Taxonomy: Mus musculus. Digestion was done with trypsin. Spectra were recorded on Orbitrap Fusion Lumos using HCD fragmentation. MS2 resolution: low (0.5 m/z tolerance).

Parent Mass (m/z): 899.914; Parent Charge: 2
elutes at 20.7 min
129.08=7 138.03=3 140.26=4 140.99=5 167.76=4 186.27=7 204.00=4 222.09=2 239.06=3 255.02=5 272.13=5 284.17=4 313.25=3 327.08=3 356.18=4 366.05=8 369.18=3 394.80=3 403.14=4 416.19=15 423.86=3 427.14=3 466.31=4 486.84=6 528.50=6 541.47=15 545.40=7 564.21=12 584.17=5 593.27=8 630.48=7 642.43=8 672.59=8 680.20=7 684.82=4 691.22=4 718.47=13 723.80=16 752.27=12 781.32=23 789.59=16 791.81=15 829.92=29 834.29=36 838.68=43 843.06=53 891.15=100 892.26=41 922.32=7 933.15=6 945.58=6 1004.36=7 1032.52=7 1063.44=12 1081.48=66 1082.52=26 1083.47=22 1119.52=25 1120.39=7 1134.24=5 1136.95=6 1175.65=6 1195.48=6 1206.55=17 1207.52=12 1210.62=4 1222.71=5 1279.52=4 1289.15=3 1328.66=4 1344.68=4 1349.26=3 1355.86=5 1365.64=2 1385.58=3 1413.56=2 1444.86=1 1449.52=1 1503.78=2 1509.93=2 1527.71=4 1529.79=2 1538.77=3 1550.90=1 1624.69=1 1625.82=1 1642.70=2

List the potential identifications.
APADTHSSSAESIEGSPR (confidence 99%)

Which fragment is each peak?
  140.99 a2
  222.09 b3-H2O
  272.13 y2
  327.08 a4
  416.19 y4
  545.40 y5
  593.27 b6
  680.20 b7
  891.15 p-H2O(2+)
  945.58 y9
  1032.52 y10
  1119.52 y11
  1120.39 y11 iso1
  1206.55 y12
  1207.52 y12 iso1
  1365.64 b14-H2O
  1527.71 b16
  1624.69 b17
  1625.82 b17 iso1

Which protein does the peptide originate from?
Arf-GAP with GTPase, ANK repeat and PH domain-containing protein 1 (Agap1, E9Q3K3), residues 284 to 301.

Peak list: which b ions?
b6, b7, b16 and b17.

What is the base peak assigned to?
The peak at m/z 891.15 is assigned to p-H2O(2+), which represents the whole peptide after loss of water.